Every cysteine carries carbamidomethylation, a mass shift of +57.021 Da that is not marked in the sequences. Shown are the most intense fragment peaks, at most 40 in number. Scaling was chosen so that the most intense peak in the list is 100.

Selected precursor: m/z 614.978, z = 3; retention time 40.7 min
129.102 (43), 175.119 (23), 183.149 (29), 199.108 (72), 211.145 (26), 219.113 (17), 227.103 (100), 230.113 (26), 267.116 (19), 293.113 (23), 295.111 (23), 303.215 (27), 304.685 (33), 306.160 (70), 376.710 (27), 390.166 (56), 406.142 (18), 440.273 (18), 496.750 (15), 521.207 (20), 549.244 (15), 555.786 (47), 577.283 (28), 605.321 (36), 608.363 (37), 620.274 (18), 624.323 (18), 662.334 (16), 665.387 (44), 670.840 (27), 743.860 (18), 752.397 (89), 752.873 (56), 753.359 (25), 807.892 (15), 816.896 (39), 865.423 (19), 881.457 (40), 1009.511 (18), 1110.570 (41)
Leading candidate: LPEYMVTQESGPAHRK
Estimated confidence: very strong, 99%
Modifications: none
Formula: C80H127N23O25S
Intensity explained: 75%
Bonds covered: 12 of 15
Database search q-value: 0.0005
Protein match: RISC-loading complex subunit TARBP2 (Tarbp2, Q3SWU0)
Protein positions: 174-189
Species: Rattus norvegicus
Neutral mass: 1841.912 Da
Matched peaks: internal PE 227.10; internal PE-CO 199.11; internal PEY 390.17; y10^2+ 555.79; y6 665.39; y1-H2O 129.10; y10 1110.57; y8 881.46; y14^2+ 816.90; y5 608.36; y11^2+ 605.32; y5^2+ 304.69; a2 183.15; y15^3+ 577.28; y12^2+ 670.84; y7^2+ 376.71; y2 303.22; internal TQ 230.11; b2 211.15; internal YM 295.11; internal EY 293.11; internal PEYM 521.21; y15^2+ 865.42; internal YM-CO 267.12; y3 440.27; internal PEYMV 620.27; y9 1009.51; y13-NH3^2+ 743.86; y12-NH3^2+ 662.33; y14-H2O^2+ 807.89; y9-NH3^2+ 496.75

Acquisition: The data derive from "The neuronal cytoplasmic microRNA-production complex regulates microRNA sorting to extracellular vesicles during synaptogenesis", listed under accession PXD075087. The sample analysed here came from Rattus norvegicus. Sample details: material: primary embryonic neurons; time: 7 days in vitro; treatment: TRBP antibody immunoprecipitation. Digestion protease: trypsin. Acquired on Q Exactive Plus.